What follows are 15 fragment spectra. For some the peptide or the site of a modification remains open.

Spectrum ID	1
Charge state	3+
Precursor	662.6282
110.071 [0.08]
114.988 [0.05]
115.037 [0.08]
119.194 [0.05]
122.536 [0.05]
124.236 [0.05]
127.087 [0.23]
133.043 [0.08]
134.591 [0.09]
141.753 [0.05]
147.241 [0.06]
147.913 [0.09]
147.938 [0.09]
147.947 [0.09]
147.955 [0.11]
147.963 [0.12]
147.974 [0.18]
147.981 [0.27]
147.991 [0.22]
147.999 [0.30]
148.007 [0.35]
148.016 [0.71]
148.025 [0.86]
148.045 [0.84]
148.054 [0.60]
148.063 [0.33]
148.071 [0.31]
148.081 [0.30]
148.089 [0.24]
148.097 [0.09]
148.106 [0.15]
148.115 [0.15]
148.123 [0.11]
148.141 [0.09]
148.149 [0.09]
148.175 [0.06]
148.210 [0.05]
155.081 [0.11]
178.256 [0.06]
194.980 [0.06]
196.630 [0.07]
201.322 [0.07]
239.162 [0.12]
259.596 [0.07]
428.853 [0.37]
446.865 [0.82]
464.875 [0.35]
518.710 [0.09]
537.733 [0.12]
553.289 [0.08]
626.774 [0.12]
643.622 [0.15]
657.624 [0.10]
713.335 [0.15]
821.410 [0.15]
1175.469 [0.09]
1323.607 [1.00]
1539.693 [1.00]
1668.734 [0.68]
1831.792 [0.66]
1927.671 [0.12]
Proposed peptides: no peptide assigned

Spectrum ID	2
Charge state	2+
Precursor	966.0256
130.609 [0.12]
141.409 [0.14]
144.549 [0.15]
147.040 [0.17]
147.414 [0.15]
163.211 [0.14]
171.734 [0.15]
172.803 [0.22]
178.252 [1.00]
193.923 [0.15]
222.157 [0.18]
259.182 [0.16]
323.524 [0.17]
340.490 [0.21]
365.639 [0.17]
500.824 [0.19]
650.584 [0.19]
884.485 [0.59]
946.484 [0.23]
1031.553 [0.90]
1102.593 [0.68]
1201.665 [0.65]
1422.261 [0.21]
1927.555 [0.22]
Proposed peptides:
#1 LGAVFNQVAFPLQYTPR(+10), 90%
Elemental formula: C85[13C]6H137N19[15N]4O23
Explained intensity: 40%
Backbone bonds with an ion: 4 of 16
Organism: Homo sapiens
Peak identities: y7 = 884.485, y8 = 1031.553, y9 = 1102.593, y10 = 1201.665

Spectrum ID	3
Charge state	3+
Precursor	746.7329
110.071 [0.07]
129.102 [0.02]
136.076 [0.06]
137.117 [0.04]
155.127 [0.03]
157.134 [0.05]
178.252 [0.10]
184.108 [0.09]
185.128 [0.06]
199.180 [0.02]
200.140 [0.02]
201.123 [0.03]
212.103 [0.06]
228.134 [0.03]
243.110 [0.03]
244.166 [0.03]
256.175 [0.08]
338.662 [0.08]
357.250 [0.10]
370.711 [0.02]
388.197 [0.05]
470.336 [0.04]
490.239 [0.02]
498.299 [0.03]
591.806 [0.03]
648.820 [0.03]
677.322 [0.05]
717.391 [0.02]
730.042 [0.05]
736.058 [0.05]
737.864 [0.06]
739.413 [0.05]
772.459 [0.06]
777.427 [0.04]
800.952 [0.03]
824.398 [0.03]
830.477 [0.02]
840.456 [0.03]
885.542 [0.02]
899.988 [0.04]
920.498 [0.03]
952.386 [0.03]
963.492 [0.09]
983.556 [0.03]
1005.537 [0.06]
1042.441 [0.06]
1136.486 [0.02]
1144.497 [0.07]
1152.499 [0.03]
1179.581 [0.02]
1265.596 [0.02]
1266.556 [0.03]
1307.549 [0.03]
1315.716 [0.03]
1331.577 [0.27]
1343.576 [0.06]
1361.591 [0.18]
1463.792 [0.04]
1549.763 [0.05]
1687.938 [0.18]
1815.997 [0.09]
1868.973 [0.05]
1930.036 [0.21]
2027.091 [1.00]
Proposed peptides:
#1 NPPNQSSNER(+10)PPSLLVIETK(+8), 90%
Elemental formula: C83[13C]12H158N22[15N]6O33
Explained intensity: 45%
Backbone bonds with an ion: 8 of 19
Organism: Homo sapiens
Peak identities: y1 = 155.127, y2 = 256.175, y4 = 498.299, y14++ = 800.952, y15 = 1687.938, y16 = 1815.997, y17 = 1930.036, y18 = 2027.091, b2 = 212.103, y1-H2O = 137.117, y16-NH3++ = 899.988, y18-NH3++ = 1005.537, a2 = 184.108, internal SL = 201.123, internal NQ = 243.110

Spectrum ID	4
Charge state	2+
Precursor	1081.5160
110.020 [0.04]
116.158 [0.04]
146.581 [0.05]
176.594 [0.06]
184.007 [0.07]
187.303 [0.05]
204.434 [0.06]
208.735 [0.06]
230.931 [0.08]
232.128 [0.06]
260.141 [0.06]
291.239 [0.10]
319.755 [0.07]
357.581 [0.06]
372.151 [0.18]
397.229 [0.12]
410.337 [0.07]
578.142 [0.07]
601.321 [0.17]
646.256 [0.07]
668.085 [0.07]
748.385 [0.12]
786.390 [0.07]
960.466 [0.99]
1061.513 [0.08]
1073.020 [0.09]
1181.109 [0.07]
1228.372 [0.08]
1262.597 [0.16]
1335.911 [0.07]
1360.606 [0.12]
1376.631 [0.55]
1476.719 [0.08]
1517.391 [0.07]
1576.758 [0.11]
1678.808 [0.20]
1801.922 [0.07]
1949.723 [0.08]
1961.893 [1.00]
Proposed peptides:
#1 IGGDAATTVNNSTPDFGFGGQK(+8), 90%
Elemental formula: C86[13C]6H140N24[15N]2O34
Explained intensity: 42%
Backbone bonds with an ion: 8 of 21
Organism: Homo sapiens
Peak identities: y4 = 397.229, y6 = 601.321, y7 = 748.385, y9 = 960.466, y10 = 1061.513, y12 = 1262.597, y13 = 1376.631, y15 = 1576.758, b9 = 786.390

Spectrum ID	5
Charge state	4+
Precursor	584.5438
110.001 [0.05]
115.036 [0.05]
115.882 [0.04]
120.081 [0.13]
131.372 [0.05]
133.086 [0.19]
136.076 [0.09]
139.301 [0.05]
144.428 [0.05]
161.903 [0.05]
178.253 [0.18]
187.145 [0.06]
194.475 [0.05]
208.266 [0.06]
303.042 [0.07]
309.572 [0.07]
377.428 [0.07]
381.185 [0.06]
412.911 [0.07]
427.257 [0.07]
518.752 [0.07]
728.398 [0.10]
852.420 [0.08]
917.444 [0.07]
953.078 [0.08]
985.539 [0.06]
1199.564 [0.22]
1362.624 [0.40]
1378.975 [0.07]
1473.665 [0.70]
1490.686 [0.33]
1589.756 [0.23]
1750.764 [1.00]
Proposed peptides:
#1 FATLAELVQYYMEHH(cam)GQLK, 15%
#2 FATLAELVQYYMEH(cam)HGQLK, 15%
These differ only in where the modification sits.
Peak identities, taking the likeliest candidate: y8++ = 518.752, y9 = 1199.564, y10 = 1362.624, y11 = 1490.686, y12 = 1589.756, y11-NH3 = 1473.665, b7-H2O = 728.398, internal LAEL = 427.257, F immonium = 120.081, Y immonium = 136.076

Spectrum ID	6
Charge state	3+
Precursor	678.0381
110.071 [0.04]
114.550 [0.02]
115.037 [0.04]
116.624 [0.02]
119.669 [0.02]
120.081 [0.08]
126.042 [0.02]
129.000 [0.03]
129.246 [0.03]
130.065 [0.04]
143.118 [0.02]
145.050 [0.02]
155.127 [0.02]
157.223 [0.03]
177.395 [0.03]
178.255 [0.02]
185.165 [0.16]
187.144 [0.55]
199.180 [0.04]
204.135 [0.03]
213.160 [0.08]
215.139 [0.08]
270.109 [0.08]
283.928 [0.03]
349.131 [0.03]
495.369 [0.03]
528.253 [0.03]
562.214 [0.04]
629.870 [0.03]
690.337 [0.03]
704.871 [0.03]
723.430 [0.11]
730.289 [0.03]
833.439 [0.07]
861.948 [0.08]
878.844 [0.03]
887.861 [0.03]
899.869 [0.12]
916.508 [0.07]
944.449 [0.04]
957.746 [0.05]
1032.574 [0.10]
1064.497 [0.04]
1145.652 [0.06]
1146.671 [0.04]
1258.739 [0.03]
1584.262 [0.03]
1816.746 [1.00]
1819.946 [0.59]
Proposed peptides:
#1 VLPGDYEILATHPTWALK(+8), 90%
Elemental formula: C90[13C]6H146N20[15N]2O26
Explained intensity: 35%
Backbone bonds with an ion: 8 of 17
Peak identities: y1 = 155.127, y6 = 723.430, y9 = 1032.574, y10 = 1145.652, y11 = 1258.739, y11++ = 629.870, y14++ = 833.439, y15++ = 861.948, y16 = 1819.946, b2 = 213.160, a2 = 185.165, internal PGD = 270.109, internal PGDYE = 562.214, H immonium = 110.071

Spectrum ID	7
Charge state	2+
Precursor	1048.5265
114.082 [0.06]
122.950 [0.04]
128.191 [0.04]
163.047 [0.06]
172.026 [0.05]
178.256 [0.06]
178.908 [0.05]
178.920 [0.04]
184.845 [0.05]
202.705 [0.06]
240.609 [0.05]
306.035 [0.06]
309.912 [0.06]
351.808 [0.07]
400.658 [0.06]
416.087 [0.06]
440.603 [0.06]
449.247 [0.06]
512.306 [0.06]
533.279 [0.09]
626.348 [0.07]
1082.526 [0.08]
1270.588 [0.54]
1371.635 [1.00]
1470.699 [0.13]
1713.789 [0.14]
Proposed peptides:
#1 IVGLDQVTGMTETAFGSAYK(+8), 90%
Elemental formula: C86[13C]6H146N20[15N]2O31S
Explained intensity: 66%
Backbone bonds with an ion: 6 of 19
Organism: Homo sapiens
Peak identities: y5 = 533.279, y10 = 1082.526, y12 = 1270.588, y13 = 1371.635, y14 = 1470.699, y16 = 1713.789, b6 = 626.348

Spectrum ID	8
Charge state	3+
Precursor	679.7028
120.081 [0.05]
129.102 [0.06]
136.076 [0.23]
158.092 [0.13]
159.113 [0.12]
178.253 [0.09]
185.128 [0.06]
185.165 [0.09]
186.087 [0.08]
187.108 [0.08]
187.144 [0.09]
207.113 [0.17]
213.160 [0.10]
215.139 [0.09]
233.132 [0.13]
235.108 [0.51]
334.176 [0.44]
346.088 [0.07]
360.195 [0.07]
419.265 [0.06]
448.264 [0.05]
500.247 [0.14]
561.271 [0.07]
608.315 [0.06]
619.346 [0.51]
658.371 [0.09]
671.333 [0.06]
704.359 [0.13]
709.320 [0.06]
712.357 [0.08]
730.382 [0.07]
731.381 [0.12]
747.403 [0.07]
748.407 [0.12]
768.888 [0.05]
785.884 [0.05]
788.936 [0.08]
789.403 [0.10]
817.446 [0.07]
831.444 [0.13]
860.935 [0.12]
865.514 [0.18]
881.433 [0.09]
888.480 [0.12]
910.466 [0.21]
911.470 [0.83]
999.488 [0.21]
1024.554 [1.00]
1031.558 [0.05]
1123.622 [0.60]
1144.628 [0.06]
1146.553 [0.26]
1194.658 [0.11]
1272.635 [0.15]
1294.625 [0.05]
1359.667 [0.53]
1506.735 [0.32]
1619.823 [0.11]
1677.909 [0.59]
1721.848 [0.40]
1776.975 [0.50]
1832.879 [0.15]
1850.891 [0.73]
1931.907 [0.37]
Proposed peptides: unknown

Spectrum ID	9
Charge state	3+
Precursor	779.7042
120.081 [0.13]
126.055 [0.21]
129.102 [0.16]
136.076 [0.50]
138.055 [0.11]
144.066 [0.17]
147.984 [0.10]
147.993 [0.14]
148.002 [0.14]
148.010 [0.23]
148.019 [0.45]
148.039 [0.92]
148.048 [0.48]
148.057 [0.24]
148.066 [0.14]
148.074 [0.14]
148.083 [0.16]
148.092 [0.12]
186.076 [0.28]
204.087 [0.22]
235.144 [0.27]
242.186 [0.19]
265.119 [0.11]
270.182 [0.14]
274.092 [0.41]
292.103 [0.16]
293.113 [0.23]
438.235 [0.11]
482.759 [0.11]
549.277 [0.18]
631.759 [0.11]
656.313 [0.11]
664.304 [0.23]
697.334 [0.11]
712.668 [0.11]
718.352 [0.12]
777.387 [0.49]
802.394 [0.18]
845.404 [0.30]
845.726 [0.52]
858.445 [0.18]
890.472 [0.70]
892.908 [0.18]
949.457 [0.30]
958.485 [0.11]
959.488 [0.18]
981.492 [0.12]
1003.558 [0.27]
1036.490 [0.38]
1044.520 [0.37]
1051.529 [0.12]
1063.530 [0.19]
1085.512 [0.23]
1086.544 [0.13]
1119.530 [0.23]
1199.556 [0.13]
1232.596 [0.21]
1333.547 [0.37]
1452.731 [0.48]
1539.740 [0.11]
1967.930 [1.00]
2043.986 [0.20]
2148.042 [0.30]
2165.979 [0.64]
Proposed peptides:
#1 R(+10)LSPPSSSAASSYSFSDLNSTR(+10), 75%
Peak identities: y7 = 802.394, y8 = 949.457, y9 = 1036.490, y10 = 1199.556, b10++ = 482.759, b11 = 1051.529, b9-H2O++ = 438.235, F immonium = 120.081, Y immonium = 136.076

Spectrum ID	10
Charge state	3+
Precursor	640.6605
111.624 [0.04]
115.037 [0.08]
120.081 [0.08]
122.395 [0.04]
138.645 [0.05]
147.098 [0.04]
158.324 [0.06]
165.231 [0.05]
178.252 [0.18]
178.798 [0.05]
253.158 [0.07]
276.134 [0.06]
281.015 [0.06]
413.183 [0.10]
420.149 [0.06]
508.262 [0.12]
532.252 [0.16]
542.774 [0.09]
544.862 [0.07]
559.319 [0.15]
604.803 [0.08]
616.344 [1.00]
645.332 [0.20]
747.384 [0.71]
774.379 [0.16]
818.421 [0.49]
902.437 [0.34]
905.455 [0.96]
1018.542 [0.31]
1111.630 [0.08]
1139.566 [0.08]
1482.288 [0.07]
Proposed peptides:
#1 FQQQLEQLSAMGFLNR(+10), 99%
Elemental formula: C78[13C]6H132N20[15N]4O25S
Explained intensity: 76%
Backbone bonds with an ion: 10 of 15
Organism: Homo sapiens
Peak identities: y4 = 559.319, y5 = 616.344, y6 = 747.384, y7 = 818.421, y8 = 905.455, y9 = 1018.542, b2 = 276.134, b4 = 532.252, b5 = 645.332, b6 = 774.379, b7 = 902.437, F immonium = 120.081

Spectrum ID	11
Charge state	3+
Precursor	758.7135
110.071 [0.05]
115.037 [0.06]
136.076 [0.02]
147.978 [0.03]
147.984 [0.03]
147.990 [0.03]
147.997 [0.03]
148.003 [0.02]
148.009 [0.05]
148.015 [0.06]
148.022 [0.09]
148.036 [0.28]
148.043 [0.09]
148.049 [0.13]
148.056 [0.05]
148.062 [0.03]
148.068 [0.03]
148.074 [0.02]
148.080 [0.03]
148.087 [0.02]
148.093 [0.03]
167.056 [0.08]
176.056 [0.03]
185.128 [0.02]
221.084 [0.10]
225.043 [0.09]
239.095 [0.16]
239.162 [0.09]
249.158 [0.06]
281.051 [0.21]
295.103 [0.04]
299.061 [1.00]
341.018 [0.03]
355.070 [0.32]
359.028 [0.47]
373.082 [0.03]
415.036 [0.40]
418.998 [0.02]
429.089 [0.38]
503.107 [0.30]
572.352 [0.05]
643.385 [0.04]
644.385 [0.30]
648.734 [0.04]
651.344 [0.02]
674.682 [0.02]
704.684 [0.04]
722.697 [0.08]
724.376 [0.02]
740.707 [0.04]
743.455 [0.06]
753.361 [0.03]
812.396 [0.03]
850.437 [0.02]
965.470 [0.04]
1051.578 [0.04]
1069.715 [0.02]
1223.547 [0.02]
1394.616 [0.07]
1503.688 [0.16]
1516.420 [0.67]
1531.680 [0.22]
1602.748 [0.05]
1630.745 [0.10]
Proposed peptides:
#1 DR(+10)QLQAQDEEGGGHVPER(+10)PK(+8), 70%
Peak identities: y5 = 644.385, y6 = 743.455, y10 = 1051.578, y15++ = 812.396, b5 = 651.344, b7 = 850.437, b8 = 965.470, b10 = 1223.547, b13 = 1394.616, b14 = 1531.680, b15 = 1630.745, a14 = 1503.688, a15 = 1602.748, H immonium = 110.071

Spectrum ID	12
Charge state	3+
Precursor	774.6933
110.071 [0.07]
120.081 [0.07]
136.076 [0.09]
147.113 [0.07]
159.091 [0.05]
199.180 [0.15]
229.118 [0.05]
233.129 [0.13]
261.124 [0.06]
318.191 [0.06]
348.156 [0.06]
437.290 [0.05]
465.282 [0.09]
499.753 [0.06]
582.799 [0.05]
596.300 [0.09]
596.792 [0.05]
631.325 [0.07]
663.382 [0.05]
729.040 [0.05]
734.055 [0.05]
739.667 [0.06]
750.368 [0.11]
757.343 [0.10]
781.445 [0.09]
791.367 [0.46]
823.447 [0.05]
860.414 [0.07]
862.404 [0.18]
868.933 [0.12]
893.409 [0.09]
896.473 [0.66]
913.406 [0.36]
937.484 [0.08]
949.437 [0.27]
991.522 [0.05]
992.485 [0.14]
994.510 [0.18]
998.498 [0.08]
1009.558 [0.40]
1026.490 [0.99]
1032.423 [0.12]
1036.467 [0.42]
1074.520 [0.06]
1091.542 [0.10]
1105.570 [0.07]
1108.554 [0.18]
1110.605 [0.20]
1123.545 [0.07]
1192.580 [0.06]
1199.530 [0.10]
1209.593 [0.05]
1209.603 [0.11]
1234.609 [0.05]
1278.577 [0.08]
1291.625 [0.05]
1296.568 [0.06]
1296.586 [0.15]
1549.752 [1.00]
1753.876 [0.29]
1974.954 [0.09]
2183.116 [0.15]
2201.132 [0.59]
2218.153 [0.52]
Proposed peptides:
#1 IDFVAHDDIPYSSAGSDDVYK(+8), 90%
Elemental formula: C97[13C]6H148N22[15N]2O37
Explained intensity: 34%
Backbone bonds with an ion: 9 of 20
Peak identities: y2 = 318.191, y7 = 791.367, y8 = 862.404, y9 = 949.437, y10 = 1036.467, y11 = 1199.530, y12 = 1296.586, b2 = 229.118, b8 = 913.406, b9 = 1026.490, b10 = 1123.545, y12-H2O = 1278.577, a9 = 998.498, internal PYS = 348.156, H immonium = 110.071, F immonium = 120.081, Y immonium = 136.076

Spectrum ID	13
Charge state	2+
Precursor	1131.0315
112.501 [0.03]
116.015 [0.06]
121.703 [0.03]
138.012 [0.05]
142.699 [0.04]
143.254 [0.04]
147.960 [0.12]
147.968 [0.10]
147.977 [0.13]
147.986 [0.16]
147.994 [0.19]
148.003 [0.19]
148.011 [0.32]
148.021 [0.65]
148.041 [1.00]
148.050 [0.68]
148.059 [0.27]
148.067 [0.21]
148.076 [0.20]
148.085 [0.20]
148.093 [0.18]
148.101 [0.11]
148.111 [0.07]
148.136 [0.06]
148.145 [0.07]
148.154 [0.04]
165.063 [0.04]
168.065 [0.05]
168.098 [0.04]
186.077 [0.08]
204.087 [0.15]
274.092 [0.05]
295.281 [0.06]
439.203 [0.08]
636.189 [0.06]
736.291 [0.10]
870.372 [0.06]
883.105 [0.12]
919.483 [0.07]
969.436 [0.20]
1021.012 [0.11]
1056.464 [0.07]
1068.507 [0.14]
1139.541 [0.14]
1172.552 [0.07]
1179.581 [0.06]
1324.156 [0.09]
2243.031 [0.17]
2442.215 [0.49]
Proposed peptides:
#1 QFYDQALQQAVVDDDANNAK(+8), 90%
Elemental formula: C90[13C]6H145N25[15N]2O36
Explained intensity: 9%
Backbone bonds with an ion: 5 of 19
Organism: Homo sapiens
Peak identities: y8 = 870.372, y9 = 969.436, y10 = 1068.507, y11 = 1139.541, b3 = 439.203, b6-NH3 = 736.291

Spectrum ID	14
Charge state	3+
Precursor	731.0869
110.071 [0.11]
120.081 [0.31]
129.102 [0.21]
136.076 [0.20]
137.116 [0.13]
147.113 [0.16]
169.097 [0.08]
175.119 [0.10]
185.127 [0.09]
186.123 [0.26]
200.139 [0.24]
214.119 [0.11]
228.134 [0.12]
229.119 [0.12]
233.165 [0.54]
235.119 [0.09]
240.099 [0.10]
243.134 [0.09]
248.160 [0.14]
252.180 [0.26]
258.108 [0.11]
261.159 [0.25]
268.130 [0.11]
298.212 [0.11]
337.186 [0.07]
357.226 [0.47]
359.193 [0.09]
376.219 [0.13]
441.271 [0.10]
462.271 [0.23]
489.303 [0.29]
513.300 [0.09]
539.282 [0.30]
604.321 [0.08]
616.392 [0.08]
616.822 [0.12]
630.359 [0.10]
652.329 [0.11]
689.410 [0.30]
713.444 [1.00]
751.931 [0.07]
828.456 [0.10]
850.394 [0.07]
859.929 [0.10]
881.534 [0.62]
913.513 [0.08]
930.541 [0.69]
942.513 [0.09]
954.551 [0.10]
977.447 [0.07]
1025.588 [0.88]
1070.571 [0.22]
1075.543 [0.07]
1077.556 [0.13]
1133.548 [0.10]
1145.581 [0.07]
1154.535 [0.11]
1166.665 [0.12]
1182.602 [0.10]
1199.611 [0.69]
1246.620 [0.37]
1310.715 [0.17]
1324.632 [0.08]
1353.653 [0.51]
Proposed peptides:
#1 LK(+8)AEPAAPPAAPSTPAPPPAVPK(+8), 90%
Elemental formula: C89[13C]12H163N21[15N]4O28
Explained intensity: 36%
Backbone bonds with an ion: 7 of 22
Organism: Homo sapiens
Peak identities: y2 = 252.180, y6 = 616.392, y7 = 713.444, y7++ = 357.226, y9 = 881.534, y9++ = 441.271, y12 = 1166.665, y16++ = 751.931, b7 = 689.410, b10 = 954.551, b11 = 1025.588, b11++ = 513.300, b14 = 1310.715, y1-H2O = 137.116, b18-NH3++ = 828.456, internal PAAP = 337.186, internal PPPAV = 462.271

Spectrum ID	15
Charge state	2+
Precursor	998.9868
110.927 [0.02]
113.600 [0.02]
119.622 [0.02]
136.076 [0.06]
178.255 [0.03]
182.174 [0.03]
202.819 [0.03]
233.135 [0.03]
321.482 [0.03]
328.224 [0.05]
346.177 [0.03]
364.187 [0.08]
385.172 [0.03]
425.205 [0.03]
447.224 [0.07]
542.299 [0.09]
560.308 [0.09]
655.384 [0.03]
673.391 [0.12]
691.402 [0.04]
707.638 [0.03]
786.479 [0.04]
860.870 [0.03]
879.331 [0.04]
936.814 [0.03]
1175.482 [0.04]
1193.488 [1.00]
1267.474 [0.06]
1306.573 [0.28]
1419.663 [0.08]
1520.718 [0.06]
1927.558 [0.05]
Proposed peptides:
#1 ISYLTLLPSAEESYDC(cam)K(+8), 90%
Elemental formula: C82[13C]6H137N17[15N]2O31S
Explained intensity: 75%
Backbone bonds with an ion: 5 of 16
Organism: Homo sapiens
Peak identities: y10 = 1193.488, y11 = 1306.573, y12 = 1419.663, y13 = 1520.718, b3 = 364.187, b6 = 691.402, y10-H2O = 1175.482, b3-H2O = 346.177, b5-H2O = 560.308, b6-H2O = 673.391, b7-H2O = 786.479, internal LTL = 328.224, internal PSAE = 385.172, Y immonium = 136.076

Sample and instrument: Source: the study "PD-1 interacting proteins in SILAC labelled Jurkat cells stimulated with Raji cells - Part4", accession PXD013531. Species: Homo sapiens. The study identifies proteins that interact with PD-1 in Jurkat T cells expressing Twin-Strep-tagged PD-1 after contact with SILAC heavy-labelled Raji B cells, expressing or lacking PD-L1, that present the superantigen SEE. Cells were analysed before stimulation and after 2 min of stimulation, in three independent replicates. Proteolytic enzyme: trypsin. Source instrument: Orbitrap Fusion Lumos. Where isotope peaks gave a fragment's charge, it was converted to its singly charged m/z.